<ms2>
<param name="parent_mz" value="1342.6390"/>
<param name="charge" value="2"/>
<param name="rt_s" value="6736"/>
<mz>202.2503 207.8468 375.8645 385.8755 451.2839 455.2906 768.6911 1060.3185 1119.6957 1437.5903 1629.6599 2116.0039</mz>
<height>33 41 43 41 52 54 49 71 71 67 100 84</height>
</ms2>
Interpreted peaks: 1629.6599 is y15, 2116.0039 is y19, 455.2906 is b4
Possible identities:
1) VIEINPYLLGTMAGGAADC[+71.0371]SFWER - tentative, 60%
2) something unlisted - tentative, 40%

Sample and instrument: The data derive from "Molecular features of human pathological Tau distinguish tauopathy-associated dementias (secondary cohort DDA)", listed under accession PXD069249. The sample under study is from Homo sapiens. Enzyme used for proteolysis: trypsin. Run on Q Exactive HF, fragmented with HCD.